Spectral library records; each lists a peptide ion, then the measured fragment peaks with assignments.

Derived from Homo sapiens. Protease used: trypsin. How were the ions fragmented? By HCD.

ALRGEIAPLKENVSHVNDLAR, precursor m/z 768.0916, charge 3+
129.102 <471> | 175.119 <454> (y1+) | 359.240 <395> (y3+) | 404.737 <104> (b8++) |
412.721 <123> (y7++) | 456.237 <111> (y8++) | 527.293 <133> (b5+) | 580.844 <140> (b11-H2O++) |
588.307 <226> (y5+) | 589.847 <273> (b11++) | 594.333 <143> | 640.375 <162> (b6+) |
646.867 <235> (b12++) | 682.406 <118> | 683.418 <193> (a7+) | 687.377 <367> (y6+) |
691.364 <143> (y12++) | 696.406 <142> (b13++) | 708.413 <137> | 711.413 <973> (b7+) |
750.434 <293> | 751.417 <614> | 762.091 <98> (precursor-H2O+++) | 762.417 <407> (precursor-NH3+++) |
794.451 <149> | 796.431 <92> (y14++) | 808.456 <152> | 824.437 <490> (y7+) |
857.985 <141> (b16++) | 893.556 <343> (a9+) | 911.468 <1000> (y8+) | 921.549 <632> (b9+) |
938.575 <245> | 972.520 <136> (b18++) | 1010.536 <207> (y9+) | 1049.645 <160> (b10+) |
1124.580 <247> (y10+) | 1178.695 <93> (b11+) | 1253.619 <311> (y11+) | 1254.640 <118> |
1381.727 <90> (y12+)
Estimated confidence: 0.99

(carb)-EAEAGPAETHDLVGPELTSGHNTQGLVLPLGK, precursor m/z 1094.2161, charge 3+
129.102 <64> (y1-H2O+) | 147.113 <58> (y1+) | 173.055 <158> (b1+) | 183.149 <90> (internal LP-CO) |
186.123 <57> (y2-H2O+) | 201.086 <75> (internal AE) | 204.134 <362> (y2+) | 211.144 <78> (internal LP) |
244.092 <128> (b2+) | 268.165 <66> (internal PLG) | 286.175 <49> | 298.139 <53> (internal PAE) |
317.217 <85> (y3+) | 373.134 <189> (b3+) | 396.260 <56> (y4-H2O+) | 414.270 <1000> (y4+) |
444.173 <56> (b4+) | 501.194 <49> (b5+) | 527.354 <238> (y5+) | 540.301 <263> |
626.425 <39> (y6+) | 667.384 <34> (y13++) | 708.300 <36> | 796.528 <67> (y8+) |
920.455 <35> | 946.830 <91> | 947.177 <35> | 959.524 <81> (y19++) |
1029.535 <36> | 1037.550 <34> | 1050.593 <56> | 1074.565 <35> |
1089.216 <34> | 1107.049 <42> | 1140.690 <40> | 1151.472 <56> (b11+) |
1179.548 <34> | 1212.614 <33> | 1244.084 <38> | 1264.075 <38> |
1271.572 <60> (b25++) | 1272.599 <38> | 1293.627 <33> | 1306.118 <33> |
1320.110 <74> | 1328.135 <51> (b26++) | 1328.620 <92> | 1333.774 <37> (y13+) |
1346.590 <60> | 1347.616 <35> | 1356.662 <39> | 1363.606 <123> (b13+) |
1364.638 <56> | 1369.159 <41> (b27-NH3++) | 1369.640 <66> | 1377.639 <76> (b27++) |
1378.679 <37> | 1391.704 <63> | 1421.810 <35> | 1426.204 <43> |
1434.211 <42> (b28++) | 1504.801 <41> (y15-NH3+) | 1521.855 <36> (y15+) | 1919.080 <43>
Estimated confidence: 0.99

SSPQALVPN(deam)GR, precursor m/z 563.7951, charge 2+
115.087 <125> | 129.066 <20> | 147.076 <23> (a2+) | 158.092 <22> (y1-NH3+) |
167.082 <16> | 172.107 <22> (internal QA-CO) | 175.071 <19> (b2+) | 175.118 <30> (y1+) |
195.076 <13> | 198.123 <94> (internal PQ-CO) | 200.102 <17> (internal QA) | 215.113 <36> (y2-NH3+) |
226.118 <598> (internal PQ) | 232.140 <1000> (y2+) | 236.103 <14> | 243.145 <21> |
254.113 <20> (b3-H2O+) | 279.144 <18> | 280.128 <20> | 287.135 <12> |
295.139 <14> | 297.155 <339> (internal PQA) | 313.187 <13> (internal QAL) | 330.140 <16> (y3-NH3+) |
347.167 <78> (y3+) | 364.160 <19> | 365.145 <27> | 366.176 <17> |
367.233 <20> | 382.246 <50> | 384.188 <45> (internal SPQA) | 393.213 <17> |
395.226 <19> | 396.225 <23> | 408.189 <17> | 410.239 <163> (internal PQAL) |
419.231 <74> | 426.204 <29> | 427.193 <78> (y4-NH3+) | 435.199 <45> |
436.182 <59> | 444.219 <708> (y4+) | 453.208 <43> (b5-H2O+) | 459.245 <17> |
464.289 <16> | 468.250 <96> (y9-NH3++) | 471.221 <25> (b5+) | 476.763 <176> (y9++) |
481.314 <38> | 492.282 <26> | 509.307 <96> (internal PQALV) | 525.277 <14> |
543.288 <332> (y5+) | 548.280 <46> | 549.275 <29> | 566.292 <26> (b6-H2O+) |
656.371 <410> (y6+) | 704.363 <13> | 721.386 <22> | 727.408 <769> (y7+) |
837.459 <19> | 838.443 <91> (y8-NH3+) | 855.466 <90> (y8+) | 952.517 <40> (y9+)
Estimated confidence: 0.99